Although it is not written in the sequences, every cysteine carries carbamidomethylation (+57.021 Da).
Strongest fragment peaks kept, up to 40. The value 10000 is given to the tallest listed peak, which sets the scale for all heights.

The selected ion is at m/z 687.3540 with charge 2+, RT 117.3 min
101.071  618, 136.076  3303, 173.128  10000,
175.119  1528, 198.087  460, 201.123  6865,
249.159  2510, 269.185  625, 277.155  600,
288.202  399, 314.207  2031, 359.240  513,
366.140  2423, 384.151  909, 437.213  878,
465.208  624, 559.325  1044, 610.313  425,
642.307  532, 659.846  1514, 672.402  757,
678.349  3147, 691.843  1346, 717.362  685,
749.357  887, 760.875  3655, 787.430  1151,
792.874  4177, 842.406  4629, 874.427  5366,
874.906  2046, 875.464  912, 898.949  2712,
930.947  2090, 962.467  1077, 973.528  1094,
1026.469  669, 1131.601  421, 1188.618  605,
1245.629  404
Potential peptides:
1) QGGGTVSDIAEAIR | 99%
Elemental formula: C56H96N18O22 | Calculated mass: 1372.6947 Da | Intensity explained: 15% | Bonds covered: 8 of 13 | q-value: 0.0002 | Measured neutral mass: 1372.693 Da
Labelled peaks: 101.071 (a1+), 175.119 (y1+), 288.202 (y2+), 359.240 (y3+), 384.151 (b5-NH3+), 672.402 (y6+), 678.349 (precursor-H2O++), 787.430 (y7+), 973.528 (y9+), 1131.601 (y11+), 1188.618 (y12+)

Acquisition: Origin (species): Phormidium sp. OSCR. Stable isotope probing with 13C-bicarbonate combined with metaproteomics was used to follow carbon transfer from the cyanobacterium Candidatus Phormidium alkaliphilum to heterotrophic members of an alkaliphilic soda-lake consortium. Cultures from a stirred photobioreactor received 2% 13C bicarbonate under a 16:8 h light:dark cycle. Samples were taken initially and at the end of each day and night over two days. Sample details: material: cell pellet; treatment: 13C-bicarbonate (2% 13C); setting: stirred photobioreactor, 16:8 h light:dark. The peptides result from digestion with trypsin. Spectra were recorded on Q Exactive using HCD fragmentation.